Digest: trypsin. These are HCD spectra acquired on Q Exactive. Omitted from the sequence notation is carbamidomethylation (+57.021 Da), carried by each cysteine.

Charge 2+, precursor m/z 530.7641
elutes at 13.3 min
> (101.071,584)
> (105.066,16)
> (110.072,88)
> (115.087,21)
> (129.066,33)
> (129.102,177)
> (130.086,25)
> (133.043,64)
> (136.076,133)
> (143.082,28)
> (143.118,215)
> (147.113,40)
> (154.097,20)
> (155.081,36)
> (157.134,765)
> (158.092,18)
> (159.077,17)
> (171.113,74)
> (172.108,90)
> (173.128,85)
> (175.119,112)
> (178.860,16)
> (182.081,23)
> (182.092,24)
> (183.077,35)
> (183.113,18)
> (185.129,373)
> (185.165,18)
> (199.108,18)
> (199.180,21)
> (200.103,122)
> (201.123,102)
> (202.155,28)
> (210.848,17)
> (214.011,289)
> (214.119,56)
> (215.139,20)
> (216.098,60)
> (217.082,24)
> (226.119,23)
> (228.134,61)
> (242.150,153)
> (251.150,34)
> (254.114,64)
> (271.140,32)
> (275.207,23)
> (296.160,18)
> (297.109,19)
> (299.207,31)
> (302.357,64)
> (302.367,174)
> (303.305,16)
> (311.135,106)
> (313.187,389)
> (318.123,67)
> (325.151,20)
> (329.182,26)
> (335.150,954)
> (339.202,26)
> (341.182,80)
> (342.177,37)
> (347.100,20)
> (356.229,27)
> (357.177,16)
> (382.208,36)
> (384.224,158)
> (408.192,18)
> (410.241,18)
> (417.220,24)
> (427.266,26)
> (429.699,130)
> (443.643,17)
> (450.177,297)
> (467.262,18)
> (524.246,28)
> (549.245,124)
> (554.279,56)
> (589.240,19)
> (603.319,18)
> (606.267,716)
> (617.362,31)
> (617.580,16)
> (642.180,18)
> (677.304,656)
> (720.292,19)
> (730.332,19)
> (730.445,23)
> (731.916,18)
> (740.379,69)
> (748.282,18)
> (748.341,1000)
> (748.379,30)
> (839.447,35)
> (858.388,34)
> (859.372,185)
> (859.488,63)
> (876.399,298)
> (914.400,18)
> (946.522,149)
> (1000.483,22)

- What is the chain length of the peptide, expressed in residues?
  Length: 10 residues.

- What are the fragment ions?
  [(175.119, "y(1) +R"), (335.150, "y(2) +C"), (450.177, "y(3) +D"), (549.245, "y(4) +V"), (606.267, "y(5) +G"), (677.304, "y(6) +A"), (748.341, "y(7) +A"), (876.399, "y(8) +Q"), (185.129, "b(2) +AL"), (313.187, "b(3) +Q"), (384.224, "b(4) +A"), (158.092, "y(1)-NH3"), (318.123, "y(2)-NH3"), (589.240, "y(5)-NH3"), (730.332, "y(7)-H2O"), (858.388, "y(8)-H2O"), (859.372, "y(8)-NH3"), (429.699, "y(8)-H2O²⁺"), (296.160, "b(3)-NH3"), (157.134, "a(2)"), (356.229, "a(4)"), (115.087, "int(AA-CO)"), (129.066, "int(AG)"), (143.082, "int(AA)"), (172.108, "int(QA-CO)"), (200.103, "int(QA)"), (228.134, "int(AGV)"), (242.150, "int(LQ)"), (271.140, "int(QAA)"), (101.071, "imm(Q)"), (133.043, "imm(C(cam))")]

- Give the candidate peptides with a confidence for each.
  * ALQAAGVDCR [99%]

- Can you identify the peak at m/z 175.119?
  m/z 175.119 is labelled y(1), which refers to the last residue (R), charge 1+.

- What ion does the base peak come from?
  Ion: y(7). m/z: 748.341. Corresponds to the last 7 residues (AAGVDCR), charge 1+.